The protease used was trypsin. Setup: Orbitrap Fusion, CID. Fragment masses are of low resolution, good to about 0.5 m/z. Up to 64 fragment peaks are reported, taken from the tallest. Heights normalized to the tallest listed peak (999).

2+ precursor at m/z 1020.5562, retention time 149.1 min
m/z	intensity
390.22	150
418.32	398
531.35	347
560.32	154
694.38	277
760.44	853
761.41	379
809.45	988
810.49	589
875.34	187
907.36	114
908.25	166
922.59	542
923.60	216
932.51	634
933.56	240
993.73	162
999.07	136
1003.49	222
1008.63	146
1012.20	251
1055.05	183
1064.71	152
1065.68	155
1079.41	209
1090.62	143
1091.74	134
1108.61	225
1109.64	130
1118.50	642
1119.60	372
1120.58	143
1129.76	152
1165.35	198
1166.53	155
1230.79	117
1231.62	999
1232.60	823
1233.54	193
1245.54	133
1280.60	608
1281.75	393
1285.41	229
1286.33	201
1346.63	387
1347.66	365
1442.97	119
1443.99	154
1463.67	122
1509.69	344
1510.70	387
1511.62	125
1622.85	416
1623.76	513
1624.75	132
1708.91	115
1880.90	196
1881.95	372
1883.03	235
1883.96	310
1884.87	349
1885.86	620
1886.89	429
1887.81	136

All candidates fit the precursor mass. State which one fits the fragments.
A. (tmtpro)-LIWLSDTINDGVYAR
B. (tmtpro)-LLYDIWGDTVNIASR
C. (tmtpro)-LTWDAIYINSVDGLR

B = (tmtpro)-LLYDIWGDTVNIASR. The counts of b and y ions that match are 6 for A, 17 for B and 5 for C.

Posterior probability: 0.99
Peaks accounted for:
mz,ion
1231.62,y11
809.45,b4
760.44,y7
1232.60,y11 13C
1118.50,y10
932.51,y9
1280.60,b8
810.49,b4 13C
922.59,b5
1623.76,y14 13C
1622.85,y14
418.32,b1
1281.75,b8 13C
1346.63,y12
1510.70,y13 13C
761.41,y7 13C
1119.60,y10 13C
1347.66,y12 13C
531.35,b2
1509.69,y13
694.38,b3
933.56,y9 13C
1108.61,b6
923.60,b5 13C
875.34,y8
560.32,y5
390.22,a1
1090.62,b6-18
1109.64,b6 13C